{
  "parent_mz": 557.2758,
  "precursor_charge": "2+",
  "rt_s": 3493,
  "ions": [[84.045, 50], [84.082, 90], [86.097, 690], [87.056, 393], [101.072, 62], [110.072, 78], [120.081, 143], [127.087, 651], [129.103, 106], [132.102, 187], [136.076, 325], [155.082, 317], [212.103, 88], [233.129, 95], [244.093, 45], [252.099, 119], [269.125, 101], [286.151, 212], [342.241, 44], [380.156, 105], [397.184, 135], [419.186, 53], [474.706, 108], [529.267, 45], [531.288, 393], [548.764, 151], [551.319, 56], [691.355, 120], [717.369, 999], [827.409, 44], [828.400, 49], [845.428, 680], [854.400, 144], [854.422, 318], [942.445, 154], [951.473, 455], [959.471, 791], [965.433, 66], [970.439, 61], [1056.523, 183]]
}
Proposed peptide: GPNQWRDQL
Est. probability: 0.99
Mods: none; Chemical formula: C48H72N16O15; Theoretical neutral mass: 1112.5363 Da; Precursor error: +0.7 ppm; Bond coverage: 7 of 8; Protein's organism: Homo sapiens; Measured neutral mass: 1112.537 Da
Peaks accounted for: imm. Q-NH3 = 84.05, imm. L/I = 86.10, imm. N = 87.06, imm. Q = 101.07, a2 = 127.09, y1 = 132.10, b2 = 155.08, int. PN = 212.10, int. DQ = 244.09, b3-NH3 = 252.10, b3 = 269.13, b4-NH3 = 380.16, b4 = 397.18, b7-NH3++ = 419.19, y4 = 531.29, precursor-NH3++ = 548.76, y5 = 717.37, y6-NH3 = 828.40, y6 = 845.43, b7 = 854.40, y7-NH3 = 942.45, y7 = 959.47, b8-NH3 = 965.43, y8 = 1056.52

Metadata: Derived from Homo sapiens. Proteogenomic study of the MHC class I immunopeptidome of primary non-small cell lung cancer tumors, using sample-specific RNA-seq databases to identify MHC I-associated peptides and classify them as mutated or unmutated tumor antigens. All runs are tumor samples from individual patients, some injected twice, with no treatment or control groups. Sample details: material: lung tumor tissue; clinical group: non-small cell lung carcinoma; extract: MHC class I immunoprecipitation (W6/32), eluted peptides. The peptides under study were measured in the absence of a protease digestion step. Spectra from orbitrap.